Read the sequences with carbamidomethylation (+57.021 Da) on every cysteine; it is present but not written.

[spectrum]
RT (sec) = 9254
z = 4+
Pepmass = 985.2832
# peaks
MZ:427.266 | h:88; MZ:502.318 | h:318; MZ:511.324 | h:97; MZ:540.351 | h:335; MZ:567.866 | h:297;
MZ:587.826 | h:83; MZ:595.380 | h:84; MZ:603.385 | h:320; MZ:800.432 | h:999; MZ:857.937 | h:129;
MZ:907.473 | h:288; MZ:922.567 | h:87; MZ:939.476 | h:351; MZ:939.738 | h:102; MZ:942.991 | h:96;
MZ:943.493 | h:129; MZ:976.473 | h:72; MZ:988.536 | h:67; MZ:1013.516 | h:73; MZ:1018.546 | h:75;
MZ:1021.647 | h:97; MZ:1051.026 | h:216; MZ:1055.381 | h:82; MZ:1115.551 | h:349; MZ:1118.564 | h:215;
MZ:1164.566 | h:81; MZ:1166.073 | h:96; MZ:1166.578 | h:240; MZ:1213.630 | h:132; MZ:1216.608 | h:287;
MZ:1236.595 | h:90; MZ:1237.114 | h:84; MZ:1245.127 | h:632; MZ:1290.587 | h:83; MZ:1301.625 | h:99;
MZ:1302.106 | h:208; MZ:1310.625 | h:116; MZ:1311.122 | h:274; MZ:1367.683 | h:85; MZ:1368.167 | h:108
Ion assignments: [(800.432, "y13 2+"), (857.937, "y14 2+ +D"), (907.473, "y15 2+ +V"), (942.991, "y16 2+ +A"), (1051.026, "y18 2+ +ES"), (1115.551, "y19 2+ +E"), (1166.073, "y20 2+ +T"), (1216.608, "y21 2+ +T"), (1245.127, "y22 2+ +G"), (1310.625, "y23 2+ +M"), (427.266, "b4"), (540.351, "b5 +I"), (922.567, "b9"), (1021.647, "b10 +V"), (511.324, "b10 2+"), (567.866, "b11 2+ +I"), (603.385, "b12 2+ +A"), (1236.595, "y22-NH3 2+"), (1301.625, "y23-H2O 2+"), (1302.106, "y23-NH3 2+"), (502.318, "b10-H2O 2+"), (1018.546, "b20-H2O 2+"), (595.380, "internal PVVSVI"), (943.493, "y16 2+ 13C"), (1166.578, "y20 2+ 13C"), (1311.122, "y23 2+ 13C")]
Peptide call: LANKIPVVSVIAIMGTTEESAVDPLTDILELRNEMR
Est. probability: 90%
Elemental formula: C171H293N45O56S2
Precursor mass error: +3.4 ppm
Bond coverage: 16 of 35
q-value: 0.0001
Precursor neutral mass: 3937.104 Da
Stretches of unproven order: L1-K4, P6-S9, E19-S20, P24-R36

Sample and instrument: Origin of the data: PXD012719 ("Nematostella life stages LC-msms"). Taxonomy: Nematostella vectensis. The study compares proteomes, especially toxin abundances, across life stages of the sea anemone Nematostella vectensis. Unfertilized eggs (4 replicates) were re-run separately from other stages to avoid carry-over of abundant adult toxins, and one adult female sample was re-run for comparability with the earlier dataset. Enzyme: trypsin. The fragmentation method was HCD, and the measurements were made on Q Exactive.